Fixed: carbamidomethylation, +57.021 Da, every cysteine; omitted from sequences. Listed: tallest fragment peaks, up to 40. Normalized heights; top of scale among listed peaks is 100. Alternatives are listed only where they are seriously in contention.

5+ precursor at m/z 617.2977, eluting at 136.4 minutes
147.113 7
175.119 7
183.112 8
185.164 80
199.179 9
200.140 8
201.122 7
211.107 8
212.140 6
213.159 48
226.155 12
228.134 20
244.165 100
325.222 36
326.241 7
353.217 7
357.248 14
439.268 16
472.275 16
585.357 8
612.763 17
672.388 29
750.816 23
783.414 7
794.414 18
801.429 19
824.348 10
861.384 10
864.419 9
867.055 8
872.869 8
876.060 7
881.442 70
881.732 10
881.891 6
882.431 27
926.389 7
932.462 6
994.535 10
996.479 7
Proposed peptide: VIINPNRPSTQTNFFEPAAMESIDIPK with an iron(III) ion in place of three protons (+52.911 Da) (unlocalised)
Posterior probability: 90%
Close rivals: none found
Measured neutral mass: 3081.452 Da
Assignments:
mz,ion
147.113,y1
183.112,internal SI-H2O
185.164,a2
200.140,internal IN-CO
201.122,internal SI
213.159,b2
226.155,y2-H2O
228.134,internal IN
244.165,y2
326.241,b3
357.248,y3
472.275,y4
585.357,y5
672.388,y6
750.816,y13++
783.414,y7-H2O
801.429,y7
824.348,y14++
872.869,y15-NH3++
881.732,y23+++
932.462,y8

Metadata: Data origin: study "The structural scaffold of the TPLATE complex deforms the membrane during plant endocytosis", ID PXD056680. Sample origin: Arabidopsis thaliana. The digestion used trypsin.